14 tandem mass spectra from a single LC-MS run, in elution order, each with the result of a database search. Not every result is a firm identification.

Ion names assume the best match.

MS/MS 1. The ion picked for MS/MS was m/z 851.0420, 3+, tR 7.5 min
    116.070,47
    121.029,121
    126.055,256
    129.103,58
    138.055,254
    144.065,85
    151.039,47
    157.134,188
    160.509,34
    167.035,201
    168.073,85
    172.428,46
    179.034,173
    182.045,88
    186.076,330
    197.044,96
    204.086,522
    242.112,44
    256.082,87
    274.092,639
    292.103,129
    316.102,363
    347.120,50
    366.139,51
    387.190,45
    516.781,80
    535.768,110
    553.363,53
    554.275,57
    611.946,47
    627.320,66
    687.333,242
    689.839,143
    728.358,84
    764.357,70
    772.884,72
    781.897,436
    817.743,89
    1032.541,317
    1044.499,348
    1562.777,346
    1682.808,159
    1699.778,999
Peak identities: nothing assigned
Sequence: no peptide assigned

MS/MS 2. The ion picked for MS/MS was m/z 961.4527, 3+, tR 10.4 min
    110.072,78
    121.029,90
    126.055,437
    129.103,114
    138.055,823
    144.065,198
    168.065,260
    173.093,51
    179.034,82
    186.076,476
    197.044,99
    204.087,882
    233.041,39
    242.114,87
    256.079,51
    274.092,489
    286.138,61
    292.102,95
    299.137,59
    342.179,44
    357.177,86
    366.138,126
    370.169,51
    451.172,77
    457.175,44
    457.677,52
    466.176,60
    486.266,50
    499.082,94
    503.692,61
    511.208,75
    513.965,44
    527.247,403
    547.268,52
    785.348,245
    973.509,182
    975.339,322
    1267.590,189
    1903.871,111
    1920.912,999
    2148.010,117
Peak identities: nothing assigned
Sequence: unassigned

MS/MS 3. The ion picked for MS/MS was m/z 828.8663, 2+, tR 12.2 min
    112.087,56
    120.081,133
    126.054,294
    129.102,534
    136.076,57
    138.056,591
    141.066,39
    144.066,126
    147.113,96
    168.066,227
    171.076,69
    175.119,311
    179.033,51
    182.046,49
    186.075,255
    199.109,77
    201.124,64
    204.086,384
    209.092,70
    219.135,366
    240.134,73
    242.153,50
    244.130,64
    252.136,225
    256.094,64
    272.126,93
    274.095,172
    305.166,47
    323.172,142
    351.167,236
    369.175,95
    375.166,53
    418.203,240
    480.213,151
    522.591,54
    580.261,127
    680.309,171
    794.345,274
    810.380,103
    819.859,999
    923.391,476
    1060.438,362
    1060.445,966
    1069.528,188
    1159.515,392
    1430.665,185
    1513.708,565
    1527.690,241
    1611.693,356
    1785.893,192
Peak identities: nothing assigned
Sequence: not identified

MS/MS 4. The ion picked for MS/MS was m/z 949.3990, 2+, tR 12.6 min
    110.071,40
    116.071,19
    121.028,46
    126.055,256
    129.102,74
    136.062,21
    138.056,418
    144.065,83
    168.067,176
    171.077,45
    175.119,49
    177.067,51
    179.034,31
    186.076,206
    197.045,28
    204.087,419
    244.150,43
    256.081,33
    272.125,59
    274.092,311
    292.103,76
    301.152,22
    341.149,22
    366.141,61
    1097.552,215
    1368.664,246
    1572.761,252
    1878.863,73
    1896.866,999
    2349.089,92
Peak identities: nothing assigned
Sequence: none found

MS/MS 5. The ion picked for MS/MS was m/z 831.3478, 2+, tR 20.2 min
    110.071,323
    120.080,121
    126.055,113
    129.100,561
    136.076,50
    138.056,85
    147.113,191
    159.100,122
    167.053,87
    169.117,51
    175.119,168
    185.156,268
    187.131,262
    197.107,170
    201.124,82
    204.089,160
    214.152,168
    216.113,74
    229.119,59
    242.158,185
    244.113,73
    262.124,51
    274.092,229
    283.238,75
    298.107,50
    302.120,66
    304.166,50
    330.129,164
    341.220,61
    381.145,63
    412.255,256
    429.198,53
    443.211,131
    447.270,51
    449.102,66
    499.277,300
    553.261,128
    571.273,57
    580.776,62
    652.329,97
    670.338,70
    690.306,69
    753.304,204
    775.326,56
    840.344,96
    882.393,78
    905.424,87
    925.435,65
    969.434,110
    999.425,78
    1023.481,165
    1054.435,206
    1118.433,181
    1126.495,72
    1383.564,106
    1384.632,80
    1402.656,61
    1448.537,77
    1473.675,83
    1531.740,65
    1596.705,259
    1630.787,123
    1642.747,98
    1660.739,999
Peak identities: nothing assigned
Sequence: unidentified

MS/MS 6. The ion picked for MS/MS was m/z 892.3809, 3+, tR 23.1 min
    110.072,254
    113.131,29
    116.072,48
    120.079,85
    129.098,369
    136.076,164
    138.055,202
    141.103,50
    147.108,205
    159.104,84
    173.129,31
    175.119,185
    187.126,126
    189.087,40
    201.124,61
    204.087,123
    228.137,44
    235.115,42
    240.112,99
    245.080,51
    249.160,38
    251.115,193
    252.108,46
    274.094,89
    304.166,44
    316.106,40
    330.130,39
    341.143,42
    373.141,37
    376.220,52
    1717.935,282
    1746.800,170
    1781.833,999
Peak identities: nothing assigned
Sequence: no confident match

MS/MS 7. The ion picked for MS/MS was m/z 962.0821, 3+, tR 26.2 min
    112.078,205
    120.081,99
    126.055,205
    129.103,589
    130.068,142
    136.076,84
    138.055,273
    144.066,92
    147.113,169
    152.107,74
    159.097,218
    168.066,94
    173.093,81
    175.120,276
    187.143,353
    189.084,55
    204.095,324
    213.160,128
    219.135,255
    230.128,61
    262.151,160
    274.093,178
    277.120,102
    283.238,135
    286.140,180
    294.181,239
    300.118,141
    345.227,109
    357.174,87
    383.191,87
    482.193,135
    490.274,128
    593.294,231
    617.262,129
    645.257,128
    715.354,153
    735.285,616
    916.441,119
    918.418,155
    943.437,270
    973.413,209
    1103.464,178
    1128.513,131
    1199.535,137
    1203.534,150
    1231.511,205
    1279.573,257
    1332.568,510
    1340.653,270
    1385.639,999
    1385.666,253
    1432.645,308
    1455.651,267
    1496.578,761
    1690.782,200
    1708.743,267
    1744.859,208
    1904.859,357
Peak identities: nothing assigned
Sequence: unknown

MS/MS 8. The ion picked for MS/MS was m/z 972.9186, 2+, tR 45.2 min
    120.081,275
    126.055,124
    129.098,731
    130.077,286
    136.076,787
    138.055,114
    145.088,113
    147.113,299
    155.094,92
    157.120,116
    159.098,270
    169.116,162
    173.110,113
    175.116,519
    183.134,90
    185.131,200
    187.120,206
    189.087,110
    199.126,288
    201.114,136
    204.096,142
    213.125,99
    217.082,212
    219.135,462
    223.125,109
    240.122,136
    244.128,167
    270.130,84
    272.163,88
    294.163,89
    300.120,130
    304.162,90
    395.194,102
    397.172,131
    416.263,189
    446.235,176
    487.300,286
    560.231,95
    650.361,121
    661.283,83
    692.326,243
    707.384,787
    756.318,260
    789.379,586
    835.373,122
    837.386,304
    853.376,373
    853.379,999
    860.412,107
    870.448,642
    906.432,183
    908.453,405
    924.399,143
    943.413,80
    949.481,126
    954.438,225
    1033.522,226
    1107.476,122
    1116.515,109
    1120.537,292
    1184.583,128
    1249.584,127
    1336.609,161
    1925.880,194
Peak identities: nothing assigned
Sequence: no peptide assigned

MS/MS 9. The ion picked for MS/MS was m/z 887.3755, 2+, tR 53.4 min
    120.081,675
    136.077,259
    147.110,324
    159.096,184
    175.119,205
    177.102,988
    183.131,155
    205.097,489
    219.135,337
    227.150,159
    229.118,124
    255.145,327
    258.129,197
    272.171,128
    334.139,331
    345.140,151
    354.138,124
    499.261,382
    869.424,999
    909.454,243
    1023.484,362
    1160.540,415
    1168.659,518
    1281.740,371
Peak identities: nothing assigned
Sequence: not identified

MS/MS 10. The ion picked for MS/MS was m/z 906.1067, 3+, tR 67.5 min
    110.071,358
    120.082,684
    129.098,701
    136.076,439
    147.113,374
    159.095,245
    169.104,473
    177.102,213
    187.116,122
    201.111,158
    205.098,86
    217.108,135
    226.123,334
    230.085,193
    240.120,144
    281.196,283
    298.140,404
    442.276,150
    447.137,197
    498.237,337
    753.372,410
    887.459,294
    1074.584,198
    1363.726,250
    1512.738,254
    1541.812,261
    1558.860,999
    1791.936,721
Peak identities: nothing assigned
Sequence: unassigned

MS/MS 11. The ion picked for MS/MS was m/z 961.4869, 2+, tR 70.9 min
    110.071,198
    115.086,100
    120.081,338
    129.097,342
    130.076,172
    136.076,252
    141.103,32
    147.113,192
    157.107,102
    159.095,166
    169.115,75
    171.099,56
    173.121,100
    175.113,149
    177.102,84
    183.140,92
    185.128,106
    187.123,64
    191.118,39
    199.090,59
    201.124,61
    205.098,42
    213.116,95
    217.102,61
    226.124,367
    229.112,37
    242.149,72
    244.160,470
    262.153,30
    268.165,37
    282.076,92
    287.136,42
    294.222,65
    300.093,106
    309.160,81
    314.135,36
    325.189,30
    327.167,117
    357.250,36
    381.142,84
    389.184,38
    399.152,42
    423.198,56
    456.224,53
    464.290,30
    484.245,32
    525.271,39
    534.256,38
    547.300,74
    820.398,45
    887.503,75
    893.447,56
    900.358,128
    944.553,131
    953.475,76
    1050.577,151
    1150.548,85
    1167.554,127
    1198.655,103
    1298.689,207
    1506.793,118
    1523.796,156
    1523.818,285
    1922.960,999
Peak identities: nothing assigned
Sequence: unassigned

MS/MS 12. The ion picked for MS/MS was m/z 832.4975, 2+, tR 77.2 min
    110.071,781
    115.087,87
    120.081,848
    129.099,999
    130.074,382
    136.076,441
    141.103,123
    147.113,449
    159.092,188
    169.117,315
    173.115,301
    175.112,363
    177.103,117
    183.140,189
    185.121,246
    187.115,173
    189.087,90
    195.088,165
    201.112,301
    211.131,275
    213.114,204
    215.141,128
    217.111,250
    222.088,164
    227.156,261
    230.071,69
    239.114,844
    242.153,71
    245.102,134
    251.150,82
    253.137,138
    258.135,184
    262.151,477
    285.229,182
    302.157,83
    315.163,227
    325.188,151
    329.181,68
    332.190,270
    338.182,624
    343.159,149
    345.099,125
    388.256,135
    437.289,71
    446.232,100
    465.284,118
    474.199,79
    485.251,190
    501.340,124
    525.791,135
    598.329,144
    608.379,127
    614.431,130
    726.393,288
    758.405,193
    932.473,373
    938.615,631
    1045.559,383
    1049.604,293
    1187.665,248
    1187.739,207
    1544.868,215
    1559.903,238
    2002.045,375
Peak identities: nothing assigned
Sequence: unidentified

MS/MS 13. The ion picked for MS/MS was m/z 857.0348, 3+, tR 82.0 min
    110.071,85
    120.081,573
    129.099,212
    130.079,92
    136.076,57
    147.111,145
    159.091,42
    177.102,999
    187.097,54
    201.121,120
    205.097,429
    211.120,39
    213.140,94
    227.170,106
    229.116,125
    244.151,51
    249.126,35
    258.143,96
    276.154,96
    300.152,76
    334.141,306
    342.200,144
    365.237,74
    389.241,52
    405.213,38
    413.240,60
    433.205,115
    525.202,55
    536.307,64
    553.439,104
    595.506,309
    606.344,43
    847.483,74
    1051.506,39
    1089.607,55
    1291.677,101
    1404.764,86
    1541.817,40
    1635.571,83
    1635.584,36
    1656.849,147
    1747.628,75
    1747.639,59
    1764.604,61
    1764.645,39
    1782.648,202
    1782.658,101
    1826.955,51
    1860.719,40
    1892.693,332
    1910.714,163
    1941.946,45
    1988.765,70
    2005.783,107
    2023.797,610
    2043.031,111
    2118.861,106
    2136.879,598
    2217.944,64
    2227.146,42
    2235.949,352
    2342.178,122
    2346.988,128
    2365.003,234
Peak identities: nothing assigned
Sequence: unassigned

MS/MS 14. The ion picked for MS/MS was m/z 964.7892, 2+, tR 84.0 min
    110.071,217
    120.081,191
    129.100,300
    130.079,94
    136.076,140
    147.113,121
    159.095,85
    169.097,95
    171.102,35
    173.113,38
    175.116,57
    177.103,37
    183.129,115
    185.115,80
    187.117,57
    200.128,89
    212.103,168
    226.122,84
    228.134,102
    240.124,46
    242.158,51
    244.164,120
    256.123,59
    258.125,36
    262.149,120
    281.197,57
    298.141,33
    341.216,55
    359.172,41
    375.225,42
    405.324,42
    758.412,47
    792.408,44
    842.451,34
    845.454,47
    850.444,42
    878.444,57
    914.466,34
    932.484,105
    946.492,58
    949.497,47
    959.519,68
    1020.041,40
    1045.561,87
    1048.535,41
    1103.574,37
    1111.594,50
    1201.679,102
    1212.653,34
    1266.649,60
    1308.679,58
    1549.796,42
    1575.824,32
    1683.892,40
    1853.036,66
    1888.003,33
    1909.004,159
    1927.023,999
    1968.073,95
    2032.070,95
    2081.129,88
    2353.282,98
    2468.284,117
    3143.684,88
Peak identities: nothing assigned
Sequence: unidentified

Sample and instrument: The sample derives from Acipenser baerii. Proteomic characterisation of seminal plasma from mature male Siberian sturgeon after hormone-induced spermiation, combining gel-free LC-MS/MS with 2DE and blue native/SDS-PAGE. There are no experimental groups; six males were sampled and each sample was acquired over several MS1 scan ranges. Seminal plasma by double centrifugation, 3 kDa concentration; TCEP reduction, MMTS alkylation, trypsin digestion, HLB desalting; Evosep One with C18 column, Orbitrap Exploris 480 DDA HCD, four MS1 ranges (350-600, 600-800, 800-1400, 350-1400 m/z). Sample conditions: material: seminal plasma; treatment: LH-RH injection. Peptides were produced with trypsin as the protease. The instrument used was Orbitrap Exploris 480.